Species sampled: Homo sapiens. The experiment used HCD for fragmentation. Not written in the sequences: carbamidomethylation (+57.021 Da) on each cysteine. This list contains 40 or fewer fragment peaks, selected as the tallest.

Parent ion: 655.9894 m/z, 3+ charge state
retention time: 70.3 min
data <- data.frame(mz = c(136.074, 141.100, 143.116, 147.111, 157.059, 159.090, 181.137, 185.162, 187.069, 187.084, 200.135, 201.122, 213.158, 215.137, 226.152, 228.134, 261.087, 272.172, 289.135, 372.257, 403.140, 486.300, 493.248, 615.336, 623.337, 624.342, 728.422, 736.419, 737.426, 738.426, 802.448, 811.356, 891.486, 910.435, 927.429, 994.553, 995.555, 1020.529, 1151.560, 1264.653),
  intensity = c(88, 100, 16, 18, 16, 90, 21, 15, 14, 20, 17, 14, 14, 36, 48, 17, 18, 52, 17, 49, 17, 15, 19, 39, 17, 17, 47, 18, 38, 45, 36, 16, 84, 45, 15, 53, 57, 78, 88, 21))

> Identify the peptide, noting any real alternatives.
IWGEDTLMEYLENPKK (0.99)

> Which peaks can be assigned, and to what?
136.074: immonium Y
147.111: y1
159.090: immonium W
187.069: internal GE
215.137: internal TL
226.152: internal PK
261.087: internal ME
272.172: a2
372.257: y3
403.140: internal GEDT
486.300: y4
615.336: y5
728.422: y6
891.486: y7
910.435: b15++
1020.529: y8
1151.560: y9
1264.653: y10

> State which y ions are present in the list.
y1, y3, y4, y5, y6, y7, y8, y9 and y10.